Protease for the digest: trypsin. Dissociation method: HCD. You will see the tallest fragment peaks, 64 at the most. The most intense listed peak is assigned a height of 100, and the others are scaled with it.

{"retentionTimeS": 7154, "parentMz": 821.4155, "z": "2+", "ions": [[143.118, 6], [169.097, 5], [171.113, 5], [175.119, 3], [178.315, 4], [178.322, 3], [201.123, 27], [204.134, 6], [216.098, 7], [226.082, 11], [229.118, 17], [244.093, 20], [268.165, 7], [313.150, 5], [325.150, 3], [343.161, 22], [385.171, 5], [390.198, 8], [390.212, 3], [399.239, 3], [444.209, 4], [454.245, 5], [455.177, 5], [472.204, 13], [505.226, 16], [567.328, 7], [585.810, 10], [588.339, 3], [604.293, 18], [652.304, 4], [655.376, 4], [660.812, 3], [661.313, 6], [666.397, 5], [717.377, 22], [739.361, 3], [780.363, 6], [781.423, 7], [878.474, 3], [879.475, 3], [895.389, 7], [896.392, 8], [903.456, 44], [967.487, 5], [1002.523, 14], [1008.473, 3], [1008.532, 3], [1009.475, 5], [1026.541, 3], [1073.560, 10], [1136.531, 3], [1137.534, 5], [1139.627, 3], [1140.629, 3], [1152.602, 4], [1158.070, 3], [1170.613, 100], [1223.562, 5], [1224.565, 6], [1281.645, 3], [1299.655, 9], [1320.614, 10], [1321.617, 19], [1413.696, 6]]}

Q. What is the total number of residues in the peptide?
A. 15 amino acid residues.

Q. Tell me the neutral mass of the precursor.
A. 1640.816 Da, which is the difference m/z − 1.00728 multiplied by 2.

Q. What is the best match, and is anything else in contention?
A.
* DLNEPAVWLVDGEGK (90%)

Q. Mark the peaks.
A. 169.097 (internal PA) | 201.123 (a2) | 204.134 (y2) | 216.098 (internal NE-CO) | 226.082 (internal NE-H2O) | 229.118 (b2) | 244.093 (internal NE) | 268.165 (internal PAV) | 325.150 (b3-H2O) | 343.161 (b3) | 390.198 (y4) | 399.239 (internal VWL) | 444.209 (a4) | 454.245 (internal PAVW) | 455.177 (b4-NH3) | 472.204 (b4) | 505.226 (y5) | 567.328 (internal PAVWL) | 585.810 (y11++) | 604.293 (y6) | 666.397 (internal PAVWLV) | 717.377 (y7) | 739.361 (b7) | 903.456 (y8) | 1002.523 (y9) | 1073.560 (y10) | 1152.602 (y11-H2O) | 1170.613 (y11) | 1281.645 (y12-H2O) | 1299.655 (y12) | 1413.696 (y13)
Likely also present: AVLKDQPWSLPSGALDQFDASGR (3+, m/z 820.08): 171.113 (b2) | 175.119 (y1) | 390.212 (y4) | 652.304 (y6) | 655.376 (b6) | 780.363 (y7) | 895.389 (y8) | 1008.473 (y9) | 1136.531 (y11) | 1223.562 (y12) | 1320.614 (y13)